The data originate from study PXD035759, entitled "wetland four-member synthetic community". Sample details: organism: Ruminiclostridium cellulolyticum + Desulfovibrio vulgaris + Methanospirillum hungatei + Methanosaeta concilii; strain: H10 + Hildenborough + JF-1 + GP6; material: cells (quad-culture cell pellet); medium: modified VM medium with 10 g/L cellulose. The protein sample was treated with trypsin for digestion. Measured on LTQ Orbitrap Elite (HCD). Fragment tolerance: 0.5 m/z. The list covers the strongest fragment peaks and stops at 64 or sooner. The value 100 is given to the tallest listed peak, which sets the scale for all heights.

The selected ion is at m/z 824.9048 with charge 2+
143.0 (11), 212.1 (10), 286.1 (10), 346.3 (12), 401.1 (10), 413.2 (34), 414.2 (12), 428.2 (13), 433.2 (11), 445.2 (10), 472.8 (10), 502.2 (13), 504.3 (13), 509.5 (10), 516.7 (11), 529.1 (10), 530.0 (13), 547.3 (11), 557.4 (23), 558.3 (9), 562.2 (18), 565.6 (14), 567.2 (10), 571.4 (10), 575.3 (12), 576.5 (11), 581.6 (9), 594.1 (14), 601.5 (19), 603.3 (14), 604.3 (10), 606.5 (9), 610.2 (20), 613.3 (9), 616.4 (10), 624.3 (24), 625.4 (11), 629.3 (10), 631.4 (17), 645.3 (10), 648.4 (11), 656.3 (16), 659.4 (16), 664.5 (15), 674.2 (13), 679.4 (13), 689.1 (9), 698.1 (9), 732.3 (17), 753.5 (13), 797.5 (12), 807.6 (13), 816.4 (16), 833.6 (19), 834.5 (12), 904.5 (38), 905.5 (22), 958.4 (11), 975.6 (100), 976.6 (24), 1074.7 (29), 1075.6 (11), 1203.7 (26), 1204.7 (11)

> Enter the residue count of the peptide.
A total of 16 residues.

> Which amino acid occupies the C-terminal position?
That is lysine (K).

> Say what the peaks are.
502.2 [y4]; 631.4 [y5]; 732.3 [y6]; 833.6 [y7]; 904.5 [y8]; 975.6 [y9]; 1074.7 [y10]; 1203.7 [y11]; 143.0 [b2]; 575.3 [b6]; 674.2 [b7]; 212.1 [b3-H2O]; 428.2 [b5-H2O]; 557.4 [b6-H2O]; 656.3 [b7-H2O]; 547.3 [a6]; 558.3 [b6-H2O isotope]; 834.5 [y7 isotope]; 905.5 [y8 isotope]; 976.6 [y9 isotope]; 1075.6 [y10 isotope]; 1204.7 [y11 isotope]

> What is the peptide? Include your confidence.
AASSEEVAATTENQLK, very high

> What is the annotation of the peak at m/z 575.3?
m/z 575.3 is labelled b6, which refers to the first 6 residues (AASSEE), charge 1+.